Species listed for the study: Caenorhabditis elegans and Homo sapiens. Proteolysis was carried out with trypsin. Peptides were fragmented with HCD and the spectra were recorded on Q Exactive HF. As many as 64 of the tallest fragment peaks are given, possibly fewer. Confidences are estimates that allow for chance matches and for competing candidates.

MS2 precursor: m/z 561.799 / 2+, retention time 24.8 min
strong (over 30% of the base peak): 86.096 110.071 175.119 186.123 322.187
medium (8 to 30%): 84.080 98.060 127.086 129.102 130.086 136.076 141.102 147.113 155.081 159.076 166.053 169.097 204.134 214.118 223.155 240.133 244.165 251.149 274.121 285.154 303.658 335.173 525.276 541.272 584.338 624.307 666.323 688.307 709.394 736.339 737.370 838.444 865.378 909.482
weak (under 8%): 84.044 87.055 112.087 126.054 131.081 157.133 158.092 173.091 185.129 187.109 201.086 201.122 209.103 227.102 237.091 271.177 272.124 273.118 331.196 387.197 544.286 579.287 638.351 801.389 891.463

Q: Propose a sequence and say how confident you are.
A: NVAEALGHSPK (99%)

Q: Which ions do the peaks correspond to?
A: a2 = 186.123, imm L/I = 86.096, imm H = 110.071, b2 = 214.118, y9 = 909.482, y1 = 147.113, y1-H2O = 129.102, imm K-NH3 = 84.080, y7 = 709.394, y2 = 244.165, y5 = 525.276, y8 = 838.444, b3 = 285.154, y1-NH3 = 130.086, y3 = 331.196, y6 = 638.351, internal AEA = 272.124, imm E-H2O = 84.044, y9-H2O = 891.463, a1 = 87.055

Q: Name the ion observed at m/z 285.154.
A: Peak at m/z 285.154, assigned b3: the first 3 residues (NVA), charge 1+.

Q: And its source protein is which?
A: Interferon regulatory factor 2-binding protein 1 (IRF2BP1, Q8IU81, Homo sapiens), residues 428 to 438.

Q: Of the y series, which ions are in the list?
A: y1, y2, y3, y5, y6, y7, y8 and y9.